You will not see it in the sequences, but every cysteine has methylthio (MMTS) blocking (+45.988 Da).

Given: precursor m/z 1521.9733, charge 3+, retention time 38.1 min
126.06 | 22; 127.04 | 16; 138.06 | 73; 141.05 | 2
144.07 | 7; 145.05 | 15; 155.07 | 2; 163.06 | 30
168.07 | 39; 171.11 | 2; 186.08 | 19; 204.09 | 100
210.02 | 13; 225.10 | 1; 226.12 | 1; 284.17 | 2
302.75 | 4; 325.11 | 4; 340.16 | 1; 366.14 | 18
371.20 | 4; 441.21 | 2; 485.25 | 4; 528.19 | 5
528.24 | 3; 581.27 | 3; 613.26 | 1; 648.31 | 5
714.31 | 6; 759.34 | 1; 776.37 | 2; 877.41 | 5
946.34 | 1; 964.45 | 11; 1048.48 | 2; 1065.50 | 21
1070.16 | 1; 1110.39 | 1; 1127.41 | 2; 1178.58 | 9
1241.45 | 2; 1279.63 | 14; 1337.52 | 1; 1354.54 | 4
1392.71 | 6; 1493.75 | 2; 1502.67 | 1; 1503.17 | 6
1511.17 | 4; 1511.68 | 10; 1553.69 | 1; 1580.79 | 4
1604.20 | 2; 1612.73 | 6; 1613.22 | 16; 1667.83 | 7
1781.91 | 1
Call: TPQNSADCTYN[Glycan:HexNAc2Hex7]LSSTLTLTSTQYNSHK isolated at M+2
Conf.: 90%
Modified residues: an N-glycan of composition HexNAc2Hex7 on N11 | Calculated mass: 4560.8777 Da | Backbone bonds with an ion: 19 of 26
Fragment ions:
mz,ion
284.17,y2
371.20,y3
485.25,y4
648.31,y5
776.37,y6
877.41,y7
964.45,y8
1065.50,y9
1178.58,y10
1279.63,y11
1392.71,y12
1493.75,y13
1580.79,y14
1667.83,y15
441.21,b4
528.24,b5
714.31,b7
1127.41,b10
1241.45,b11
1354.54,b12
759.34,y6-NH3
1048.48,y9-NH3
581.27,b6-H2O
946.34,b9-H2O
1110.39,b10-NH3
1337.52,b12-NH3
171.11,a2
138.06,HexNAc fragment
144.07,HexNAc fragment
168.07,HexNAc-2H2O
186.08,HexNAc-H2O
204.09,HexNAc
366.14,HexHexNAc
528.19,Hex2HexNAc
1511.17,Y0 2+
1612.73,Y1 2+
225.10,int(SH)
226.12,int(PQ)
340.16,int(PQN)
613.26,int(PQNSAD)
1511.68,Y0 2+ isotope
1613.22,Y1 2+ isotope

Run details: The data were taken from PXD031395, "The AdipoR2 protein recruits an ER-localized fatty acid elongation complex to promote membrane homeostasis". Species in the dataset: Caenorhabditis elegans and Homo sapiens. The sample: strain: HEK293; material: cells; genotype: HA::AdipoR2 stable expression; extract: anti-HA immunoprecipitate; method: Q Exactive HF, HCD. The enzyme used for digestion was trypsin. The technique used to fragment the peptides was HCD.